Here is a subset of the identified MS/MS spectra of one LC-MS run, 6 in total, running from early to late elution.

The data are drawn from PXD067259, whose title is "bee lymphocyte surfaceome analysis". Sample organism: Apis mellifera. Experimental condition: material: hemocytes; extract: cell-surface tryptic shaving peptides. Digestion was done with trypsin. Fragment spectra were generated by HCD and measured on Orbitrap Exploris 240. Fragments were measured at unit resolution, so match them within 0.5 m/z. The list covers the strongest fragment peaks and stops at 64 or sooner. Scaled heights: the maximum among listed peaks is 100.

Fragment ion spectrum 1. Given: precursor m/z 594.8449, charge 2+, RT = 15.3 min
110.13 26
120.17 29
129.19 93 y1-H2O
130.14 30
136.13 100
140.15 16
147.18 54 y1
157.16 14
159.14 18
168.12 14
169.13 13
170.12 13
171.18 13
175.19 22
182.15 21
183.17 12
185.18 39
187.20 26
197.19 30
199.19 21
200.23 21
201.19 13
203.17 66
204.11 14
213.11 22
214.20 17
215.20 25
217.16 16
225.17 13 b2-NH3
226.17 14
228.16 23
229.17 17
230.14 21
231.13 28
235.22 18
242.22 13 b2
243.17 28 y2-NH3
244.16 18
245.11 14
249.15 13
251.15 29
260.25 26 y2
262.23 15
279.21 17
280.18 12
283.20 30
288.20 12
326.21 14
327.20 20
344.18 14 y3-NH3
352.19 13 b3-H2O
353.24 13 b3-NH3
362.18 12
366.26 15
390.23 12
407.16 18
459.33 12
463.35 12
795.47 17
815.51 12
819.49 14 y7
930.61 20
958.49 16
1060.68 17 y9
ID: KIQTDLETIK
ID confidence: 0.90

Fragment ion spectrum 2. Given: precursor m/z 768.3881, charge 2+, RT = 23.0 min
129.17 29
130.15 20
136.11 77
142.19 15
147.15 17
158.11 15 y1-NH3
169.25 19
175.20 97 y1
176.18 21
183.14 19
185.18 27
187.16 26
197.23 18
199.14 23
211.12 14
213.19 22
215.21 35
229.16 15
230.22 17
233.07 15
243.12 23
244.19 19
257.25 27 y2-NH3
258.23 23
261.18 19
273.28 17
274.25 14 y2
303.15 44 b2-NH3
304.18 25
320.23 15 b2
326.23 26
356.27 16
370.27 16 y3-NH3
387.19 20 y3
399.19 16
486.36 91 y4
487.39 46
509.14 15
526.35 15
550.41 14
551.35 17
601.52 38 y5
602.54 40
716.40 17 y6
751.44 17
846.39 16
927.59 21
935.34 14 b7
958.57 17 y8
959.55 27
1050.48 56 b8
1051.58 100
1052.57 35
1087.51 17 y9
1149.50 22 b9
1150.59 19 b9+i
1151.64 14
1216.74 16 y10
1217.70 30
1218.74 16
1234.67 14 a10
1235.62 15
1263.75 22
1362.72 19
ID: YREELEDDVIVR
ID confidence: 0.99

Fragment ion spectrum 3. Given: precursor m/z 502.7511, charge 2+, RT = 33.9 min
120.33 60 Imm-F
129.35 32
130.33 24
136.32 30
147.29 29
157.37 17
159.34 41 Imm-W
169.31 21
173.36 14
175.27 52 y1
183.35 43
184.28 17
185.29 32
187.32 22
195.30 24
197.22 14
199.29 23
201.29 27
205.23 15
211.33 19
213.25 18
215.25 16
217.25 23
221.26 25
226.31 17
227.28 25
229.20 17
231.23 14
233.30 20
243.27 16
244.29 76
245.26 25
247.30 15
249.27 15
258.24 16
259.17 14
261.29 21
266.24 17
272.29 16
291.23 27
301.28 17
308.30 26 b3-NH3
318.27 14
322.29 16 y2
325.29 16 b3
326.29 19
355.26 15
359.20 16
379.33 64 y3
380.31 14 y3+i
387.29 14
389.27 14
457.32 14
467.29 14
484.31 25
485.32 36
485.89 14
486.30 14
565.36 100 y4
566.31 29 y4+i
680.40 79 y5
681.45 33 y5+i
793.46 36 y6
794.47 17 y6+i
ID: NPLDWGFR
ID confidence: 0.99

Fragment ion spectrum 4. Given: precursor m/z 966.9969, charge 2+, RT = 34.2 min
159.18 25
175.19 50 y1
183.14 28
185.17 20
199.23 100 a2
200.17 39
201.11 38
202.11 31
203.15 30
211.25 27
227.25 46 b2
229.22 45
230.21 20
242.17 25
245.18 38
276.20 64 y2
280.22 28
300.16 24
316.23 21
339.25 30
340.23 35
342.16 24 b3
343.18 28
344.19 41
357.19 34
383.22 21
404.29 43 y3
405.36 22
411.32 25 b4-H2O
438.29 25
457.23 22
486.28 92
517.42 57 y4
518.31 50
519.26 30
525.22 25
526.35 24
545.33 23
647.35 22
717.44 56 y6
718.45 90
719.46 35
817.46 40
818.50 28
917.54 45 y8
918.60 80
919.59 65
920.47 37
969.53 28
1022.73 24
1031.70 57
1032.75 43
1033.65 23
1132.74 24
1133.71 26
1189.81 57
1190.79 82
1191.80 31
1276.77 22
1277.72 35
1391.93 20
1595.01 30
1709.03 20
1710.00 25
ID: LLDSDNSGTITVAELQTR
ID confidence: 0.90

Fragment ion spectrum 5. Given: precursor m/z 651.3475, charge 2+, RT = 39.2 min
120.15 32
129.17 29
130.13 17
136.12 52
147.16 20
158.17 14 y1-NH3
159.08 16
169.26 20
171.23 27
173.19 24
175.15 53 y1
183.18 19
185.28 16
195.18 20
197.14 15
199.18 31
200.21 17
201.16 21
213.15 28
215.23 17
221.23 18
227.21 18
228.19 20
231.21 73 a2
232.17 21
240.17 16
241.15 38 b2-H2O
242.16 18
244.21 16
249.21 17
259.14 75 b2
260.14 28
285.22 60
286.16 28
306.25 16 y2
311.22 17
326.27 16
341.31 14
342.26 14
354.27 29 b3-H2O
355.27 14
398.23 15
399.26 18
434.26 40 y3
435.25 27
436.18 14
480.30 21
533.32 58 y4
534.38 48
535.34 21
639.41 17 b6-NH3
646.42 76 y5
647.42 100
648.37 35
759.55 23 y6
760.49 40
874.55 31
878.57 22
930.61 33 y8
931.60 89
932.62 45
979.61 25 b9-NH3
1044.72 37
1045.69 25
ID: EELGNILVQMR
ID confidence: 0.99

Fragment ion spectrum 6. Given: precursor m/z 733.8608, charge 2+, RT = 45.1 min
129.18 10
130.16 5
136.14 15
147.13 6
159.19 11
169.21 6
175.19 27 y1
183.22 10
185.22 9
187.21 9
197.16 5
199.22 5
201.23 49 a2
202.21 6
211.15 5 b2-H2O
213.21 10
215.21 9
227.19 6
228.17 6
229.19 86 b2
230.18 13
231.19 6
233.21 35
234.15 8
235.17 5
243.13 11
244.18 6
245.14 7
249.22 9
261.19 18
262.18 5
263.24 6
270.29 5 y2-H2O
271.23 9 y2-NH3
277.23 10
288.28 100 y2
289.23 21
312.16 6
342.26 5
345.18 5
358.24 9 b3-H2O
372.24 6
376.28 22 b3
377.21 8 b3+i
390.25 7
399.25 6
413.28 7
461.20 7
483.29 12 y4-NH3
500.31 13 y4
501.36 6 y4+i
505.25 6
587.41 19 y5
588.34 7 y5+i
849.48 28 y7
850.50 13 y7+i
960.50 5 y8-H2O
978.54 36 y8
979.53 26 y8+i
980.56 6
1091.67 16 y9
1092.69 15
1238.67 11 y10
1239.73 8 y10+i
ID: VEFLEDFSPDIR
ID confidence: 0.99